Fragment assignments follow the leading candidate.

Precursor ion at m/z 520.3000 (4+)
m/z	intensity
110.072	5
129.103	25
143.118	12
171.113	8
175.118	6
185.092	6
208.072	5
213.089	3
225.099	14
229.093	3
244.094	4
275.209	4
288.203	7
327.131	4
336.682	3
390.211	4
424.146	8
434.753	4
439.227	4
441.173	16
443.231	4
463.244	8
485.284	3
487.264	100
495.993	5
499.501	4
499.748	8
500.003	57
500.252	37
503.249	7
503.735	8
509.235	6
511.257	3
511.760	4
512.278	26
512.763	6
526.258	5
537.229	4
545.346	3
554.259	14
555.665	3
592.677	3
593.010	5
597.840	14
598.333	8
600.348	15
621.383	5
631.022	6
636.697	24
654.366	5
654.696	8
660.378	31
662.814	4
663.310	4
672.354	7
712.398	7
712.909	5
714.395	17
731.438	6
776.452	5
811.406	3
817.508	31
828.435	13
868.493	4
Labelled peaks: 660.378 y17^3, 636.697 y16^3, 597.840 y10^2, 143.118 a2, 171.113 b2, 712.398 y12^2, 288.203 y2, 731.438 y6, 175.118 y1, 776.452 y13^2, 110.072 Imm-H, 868.493 y7, 434.753 y7^2, 555.665 y14^3, 545.346 y4
Hits: {"VANELKTKPTQHSVKELR": 0.99}
Modifications: none; Precursor error: +3.1 ppm; Matched intensity: 20%; Backbone bonds with an ion: 11 of 17; Precursor neutral mass: 2077.171 Da; Order not shown by the fragments: N3-E4, T7-K8, P9-Q11, S13-V14, K15-E16
Further peaks fit a co-eluting peptide: DPNNIPTNR, 2+, precursor 520.76. Ions: 213.089 b2, 327.131 b3, 390.211 y3, 441.173 b4, 487.264 y4, 554.259 b5, 600.348 y5, 828.435 y7

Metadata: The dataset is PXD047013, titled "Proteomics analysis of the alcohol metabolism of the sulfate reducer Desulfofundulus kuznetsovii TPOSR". The sample originates from Desulfofundulus sp. TPOSR. Experimental condition: strain: TPOSR (DSM 110707); genome: GCF_011393055.1; material: cells; treatment: lactate (20 mM) as electron donor; time: mid-exponential phase. Digestion of the proteins employed trypsin. MS2 spectra: HCD, acquired on Orbitrap Exploris 480.